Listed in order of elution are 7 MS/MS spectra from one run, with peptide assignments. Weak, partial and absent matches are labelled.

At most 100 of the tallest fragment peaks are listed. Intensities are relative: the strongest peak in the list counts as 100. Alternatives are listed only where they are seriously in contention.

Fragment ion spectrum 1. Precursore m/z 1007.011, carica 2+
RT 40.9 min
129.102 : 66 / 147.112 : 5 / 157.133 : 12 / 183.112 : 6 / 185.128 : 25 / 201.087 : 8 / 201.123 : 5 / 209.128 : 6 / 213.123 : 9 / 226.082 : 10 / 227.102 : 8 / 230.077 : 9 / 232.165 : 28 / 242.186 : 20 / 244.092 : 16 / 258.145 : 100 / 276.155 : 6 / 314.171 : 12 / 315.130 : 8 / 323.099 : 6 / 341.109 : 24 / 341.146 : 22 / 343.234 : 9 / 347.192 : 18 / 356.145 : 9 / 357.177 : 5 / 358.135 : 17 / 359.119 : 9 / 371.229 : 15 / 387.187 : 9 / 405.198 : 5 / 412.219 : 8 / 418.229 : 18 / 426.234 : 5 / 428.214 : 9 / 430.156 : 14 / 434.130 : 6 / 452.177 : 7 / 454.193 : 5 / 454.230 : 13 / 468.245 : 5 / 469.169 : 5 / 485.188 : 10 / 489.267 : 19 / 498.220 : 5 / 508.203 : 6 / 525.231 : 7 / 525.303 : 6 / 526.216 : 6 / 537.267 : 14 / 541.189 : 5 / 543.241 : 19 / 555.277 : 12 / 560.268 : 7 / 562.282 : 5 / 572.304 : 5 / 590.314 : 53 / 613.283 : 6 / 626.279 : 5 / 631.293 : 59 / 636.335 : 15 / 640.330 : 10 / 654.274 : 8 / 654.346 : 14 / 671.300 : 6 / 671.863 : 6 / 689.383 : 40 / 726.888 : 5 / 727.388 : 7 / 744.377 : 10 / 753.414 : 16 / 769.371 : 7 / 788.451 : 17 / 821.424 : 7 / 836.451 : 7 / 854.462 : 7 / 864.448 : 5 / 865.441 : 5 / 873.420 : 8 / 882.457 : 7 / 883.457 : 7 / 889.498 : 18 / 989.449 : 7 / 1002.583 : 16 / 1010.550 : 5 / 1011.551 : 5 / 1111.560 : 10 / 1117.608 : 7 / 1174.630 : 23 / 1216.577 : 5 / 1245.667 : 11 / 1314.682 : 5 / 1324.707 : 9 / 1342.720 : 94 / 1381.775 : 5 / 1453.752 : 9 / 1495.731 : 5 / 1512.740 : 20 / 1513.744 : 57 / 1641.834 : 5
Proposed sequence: no confident match

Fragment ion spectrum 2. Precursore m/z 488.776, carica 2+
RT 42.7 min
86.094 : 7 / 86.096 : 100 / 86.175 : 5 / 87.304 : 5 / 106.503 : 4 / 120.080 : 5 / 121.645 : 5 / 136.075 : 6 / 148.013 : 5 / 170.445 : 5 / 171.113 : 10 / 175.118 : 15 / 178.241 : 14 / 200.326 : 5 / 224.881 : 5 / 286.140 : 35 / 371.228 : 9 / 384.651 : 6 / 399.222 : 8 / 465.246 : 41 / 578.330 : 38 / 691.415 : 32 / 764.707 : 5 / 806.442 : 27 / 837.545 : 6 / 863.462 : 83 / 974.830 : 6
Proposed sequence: IGDLIFE(me)R 90%
Peaks accounted for: 86.096 -> immonium L/I | 120.080 -> immonium F | 171.113 -> b2 | 175.118 -> y1 | 286.140 -> b3 | 371.228 -> a4 | 399.222 -> b4 | 465.246 -> y3 | 578.330 -> y4 | 691.415 -> y5 | 806.442 -> y6 | 863.462 -> y7

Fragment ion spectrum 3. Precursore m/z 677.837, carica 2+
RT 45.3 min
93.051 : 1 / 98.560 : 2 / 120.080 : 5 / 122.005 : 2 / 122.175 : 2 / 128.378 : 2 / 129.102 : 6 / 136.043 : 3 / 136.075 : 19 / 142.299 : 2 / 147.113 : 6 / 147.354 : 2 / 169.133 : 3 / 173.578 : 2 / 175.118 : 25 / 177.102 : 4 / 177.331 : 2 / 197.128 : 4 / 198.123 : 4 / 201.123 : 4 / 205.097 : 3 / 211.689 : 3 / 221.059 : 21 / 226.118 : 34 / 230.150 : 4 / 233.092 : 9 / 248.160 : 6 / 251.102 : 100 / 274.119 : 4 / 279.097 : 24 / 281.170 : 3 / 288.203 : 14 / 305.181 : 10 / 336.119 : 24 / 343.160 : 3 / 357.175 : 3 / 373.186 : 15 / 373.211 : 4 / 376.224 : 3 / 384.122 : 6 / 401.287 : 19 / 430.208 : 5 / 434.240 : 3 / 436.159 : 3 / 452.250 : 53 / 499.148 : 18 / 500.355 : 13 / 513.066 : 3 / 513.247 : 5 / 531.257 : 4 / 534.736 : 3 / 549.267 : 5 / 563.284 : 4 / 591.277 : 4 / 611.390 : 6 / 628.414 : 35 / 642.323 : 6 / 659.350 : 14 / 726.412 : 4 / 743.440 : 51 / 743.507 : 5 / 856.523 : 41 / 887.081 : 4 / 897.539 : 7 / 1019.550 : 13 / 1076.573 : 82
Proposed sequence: DYGM(diox)IDQVLIR 90%
Species: Prevotella intermedia
Peaks accounted for: 136.075 -> immonium Y | 175.118 -> y1 | 221.059 -> GM(diox) internal | 251.102 -> a2 | 279.097 -> b2 | 288.203 -> y2 | 336.119 -> b3 | 343.160 -> DQV internal | 357.175 -> IDQ internal | 384.122 -> YGM(diox) internal | 401.287 -> y3 | 499.148 -> b4 | 500.355 -> y4 | 611.390 -> y5-17 | 628.414 -> y5 | 726.412 -> y6-17 | 743.440 -> y6 | 856.523 -> y7 | 1019.550 -> y8 | 1076.573 -> y9

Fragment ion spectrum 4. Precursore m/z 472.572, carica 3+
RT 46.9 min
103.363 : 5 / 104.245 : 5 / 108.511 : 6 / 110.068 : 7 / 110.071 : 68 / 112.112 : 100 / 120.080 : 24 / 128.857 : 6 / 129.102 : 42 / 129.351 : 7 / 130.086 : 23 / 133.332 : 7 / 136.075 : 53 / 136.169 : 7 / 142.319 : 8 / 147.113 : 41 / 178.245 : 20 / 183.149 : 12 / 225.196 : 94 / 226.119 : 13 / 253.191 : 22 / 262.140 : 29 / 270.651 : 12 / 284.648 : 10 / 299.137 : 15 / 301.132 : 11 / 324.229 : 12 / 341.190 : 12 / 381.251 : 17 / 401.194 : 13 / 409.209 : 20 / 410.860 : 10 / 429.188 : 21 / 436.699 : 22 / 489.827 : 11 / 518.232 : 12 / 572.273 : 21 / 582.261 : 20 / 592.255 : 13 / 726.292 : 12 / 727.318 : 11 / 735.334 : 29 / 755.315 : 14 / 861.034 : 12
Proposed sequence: (+26)-LLAGYHYYFDK 90%
Peaks accounted for: 110.071 -> immonium H | 112.112 -> a1 | 120.080 -> immonium F | 129.102 -> y1-18 | 130.086 -> y1-17 | 136.075 -> immonium Y | 147.113 -> y1 | 225.196 -> a2 | 253.191 -> b2 | 262.140 -> y2 | 301.132 -> YH internal | 324.229 -> b3 | 341.190 -> b6(2+) | 381.251 -> b4 | 409.209 -> y3 | 429.188 -> AGYH internal | 436.699 -> y6(2+) | 518.232 -> y7(2+) | 572.273 -> y4 | 582.261 -> y9(2+) | 735.334 -> y5

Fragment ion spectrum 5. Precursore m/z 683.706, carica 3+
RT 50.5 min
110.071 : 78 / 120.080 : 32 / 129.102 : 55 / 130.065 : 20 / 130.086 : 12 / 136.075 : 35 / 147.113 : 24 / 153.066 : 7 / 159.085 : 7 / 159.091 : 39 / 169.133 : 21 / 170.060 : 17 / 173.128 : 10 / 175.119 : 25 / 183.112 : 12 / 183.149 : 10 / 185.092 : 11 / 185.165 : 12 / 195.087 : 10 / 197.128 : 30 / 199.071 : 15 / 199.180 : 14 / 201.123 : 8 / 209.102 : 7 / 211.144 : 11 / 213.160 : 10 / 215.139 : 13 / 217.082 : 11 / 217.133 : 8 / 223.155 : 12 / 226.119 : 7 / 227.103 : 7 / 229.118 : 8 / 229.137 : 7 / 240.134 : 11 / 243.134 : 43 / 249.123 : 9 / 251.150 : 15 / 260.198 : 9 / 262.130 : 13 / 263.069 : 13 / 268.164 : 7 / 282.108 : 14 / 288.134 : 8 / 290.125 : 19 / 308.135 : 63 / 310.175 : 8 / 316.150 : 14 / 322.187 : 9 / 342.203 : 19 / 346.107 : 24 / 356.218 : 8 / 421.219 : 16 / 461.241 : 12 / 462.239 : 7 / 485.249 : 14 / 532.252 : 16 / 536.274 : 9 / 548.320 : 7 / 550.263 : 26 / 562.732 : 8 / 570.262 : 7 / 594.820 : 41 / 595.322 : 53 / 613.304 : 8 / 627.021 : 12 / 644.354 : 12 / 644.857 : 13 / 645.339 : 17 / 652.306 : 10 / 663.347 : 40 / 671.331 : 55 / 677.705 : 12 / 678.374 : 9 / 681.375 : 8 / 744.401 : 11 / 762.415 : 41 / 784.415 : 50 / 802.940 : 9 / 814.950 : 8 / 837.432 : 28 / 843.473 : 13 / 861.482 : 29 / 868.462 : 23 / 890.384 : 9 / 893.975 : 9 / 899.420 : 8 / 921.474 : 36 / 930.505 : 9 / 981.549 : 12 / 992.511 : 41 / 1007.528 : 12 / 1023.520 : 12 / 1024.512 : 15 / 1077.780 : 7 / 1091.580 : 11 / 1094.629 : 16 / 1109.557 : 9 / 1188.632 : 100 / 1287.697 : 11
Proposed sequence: (ac)-AGHIELVVPVAHIWYFR 80%; or other 20%
Peaks accounted for: 110.071 -> immonium H | 120.080 -> immonium F | 136.075 -> immonium Y | 153.066 -> b2-18 | 159.091 -> immonium W | 169.133 -> VP-28 internal | 175.119 -> y1 | 185.165 -> LV-28 internal | 195.087 -> GH internal | 197.128 -> VP internal | 209.102 -> AH internal | 213.160 -> LV internal | 215.139 -> IE-28 internal | 223.155 -> HI-28 internal | 243.134 -> IE internal | 251.150 -> HI internal | 268.164 -> PVA internal | 290.125 -> b3-18 | 308.135 -> b3 | 322.187 -> y2 | 342.203 -> ELV internal | 356.218 -> IEL internal | 421.219 -> b4 | 461.241 -> y6(2+) | 485.249 -> y3 | 532.252 -> b5-18 | 550.263 -> b5 | 594.820 -> y9(2+) | 595.322 -> y9(2+)+i | 627.021 -> y15(3+) | 644.354 -> y10(2+) | 644.857 -> y10(2+)+i | 645.339 -> b6-18 | 663.347 -> b6 | 671.331 -> y4 | 677.705 -> precursor-18(3+) | 744.401 -> b7-18 | 762.415 -> b7 | 784.415 -> y5 | 814.950 -> y13(2+) | 843.473 -> b8-18 | 861.482 -> b8 | 921.474 -> y6 | 992.511 -> y7 | 1091.580 -> y8 | 1188.632 -> y9 | 1287.697 -> y10

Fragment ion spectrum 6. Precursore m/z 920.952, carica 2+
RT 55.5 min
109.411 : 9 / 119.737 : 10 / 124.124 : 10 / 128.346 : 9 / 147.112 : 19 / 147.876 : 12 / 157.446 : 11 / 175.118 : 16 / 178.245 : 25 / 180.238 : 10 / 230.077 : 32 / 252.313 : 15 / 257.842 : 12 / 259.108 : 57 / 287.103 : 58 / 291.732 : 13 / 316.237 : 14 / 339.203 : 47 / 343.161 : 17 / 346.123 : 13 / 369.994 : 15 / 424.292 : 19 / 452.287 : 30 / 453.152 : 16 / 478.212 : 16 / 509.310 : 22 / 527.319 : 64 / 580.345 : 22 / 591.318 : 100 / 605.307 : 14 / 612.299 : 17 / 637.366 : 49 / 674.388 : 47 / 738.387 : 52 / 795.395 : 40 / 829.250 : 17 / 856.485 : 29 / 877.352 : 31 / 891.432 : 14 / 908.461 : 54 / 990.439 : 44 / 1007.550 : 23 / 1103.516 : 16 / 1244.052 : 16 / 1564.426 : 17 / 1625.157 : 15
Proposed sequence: DNIVFHC(triox)LIFPSM(ox)LK 85%; or other 15%
Species: Prevotella intermedia
Peaks accounted for: 147.112 -> y1 | 230.077 -> b2 | 343.161 -> b3 | 527.319 -> y5-64 | 591.318 -> y5 | 674.388 -> y6-64 | 738.387 -> y6 | 877.352 -> b7 | 990.439 -> b8 | 1103.516 -> b9

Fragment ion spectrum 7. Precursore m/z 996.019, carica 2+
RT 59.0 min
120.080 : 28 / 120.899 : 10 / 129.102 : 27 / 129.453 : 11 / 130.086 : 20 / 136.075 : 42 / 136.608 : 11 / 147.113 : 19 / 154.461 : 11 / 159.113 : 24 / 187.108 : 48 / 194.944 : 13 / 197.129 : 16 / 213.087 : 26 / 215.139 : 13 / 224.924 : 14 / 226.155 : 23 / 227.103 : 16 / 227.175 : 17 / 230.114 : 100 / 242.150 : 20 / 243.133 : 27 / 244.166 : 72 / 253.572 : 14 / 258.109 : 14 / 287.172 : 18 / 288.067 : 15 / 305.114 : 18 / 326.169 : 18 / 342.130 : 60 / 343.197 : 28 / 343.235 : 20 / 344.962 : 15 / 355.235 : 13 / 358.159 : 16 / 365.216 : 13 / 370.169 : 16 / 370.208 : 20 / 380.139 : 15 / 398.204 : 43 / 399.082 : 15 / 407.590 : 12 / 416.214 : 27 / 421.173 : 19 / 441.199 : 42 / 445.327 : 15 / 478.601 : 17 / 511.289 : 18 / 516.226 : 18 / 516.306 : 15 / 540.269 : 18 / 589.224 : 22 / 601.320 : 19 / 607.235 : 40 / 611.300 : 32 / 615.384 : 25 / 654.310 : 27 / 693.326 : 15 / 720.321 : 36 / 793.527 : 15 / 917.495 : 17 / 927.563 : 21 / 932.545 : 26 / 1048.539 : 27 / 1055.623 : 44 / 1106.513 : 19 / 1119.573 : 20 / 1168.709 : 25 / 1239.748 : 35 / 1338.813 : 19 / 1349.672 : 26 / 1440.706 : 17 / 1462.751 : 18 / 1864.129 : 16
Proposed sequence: SVTQILETAW(kyn)SAVEEVPK 85%; or other 15%
Species: Prevotella intermedia
Peaks accounted for: 129.102 -> y1-18 | 130.086 -> y1-17 | 147.113 -> y1 | 159.113 -> a2 | 187.108 -> b2 | 226.155 -> y2-18 | 244.166 -> y2 | 326.169 -> EVP internal | 343.197 -> TQI internal | 343.235 -> y3 | 355.235 -> QIL internal | 358.159 -> VEE internal | 398.204 -> b4-18 | 416.214 -> b4 | 511.289 -> b5-18 | 601.320 -> y5 | 1048.539 -> y9 | 1119.573 -> y10 | 1349.672 -> y12 | 1462.751 -> y13

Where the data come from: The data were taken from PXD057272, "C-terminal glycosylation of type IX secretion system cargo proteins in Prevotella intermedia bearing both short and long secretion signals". Taxon: Prevotella intermedia ATCC 25611 = DSM 20706. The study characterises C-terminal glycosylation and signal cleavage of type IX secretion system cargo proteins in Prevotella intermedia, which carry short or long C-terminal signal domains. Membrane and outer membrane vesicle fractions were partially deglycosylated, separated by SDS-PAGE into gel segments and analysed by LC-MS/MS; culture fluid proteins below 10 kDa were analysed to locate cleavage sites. Conditions of this sample: strain: ATCC 25611; medium: brain-heart infusion and tryptic soy broth with hemin, vitamin K and cysteine; time: 24 h growth. The digesting enzyme was trypsin. What were the spectra measured on? Orbitrap Fusion Lumos.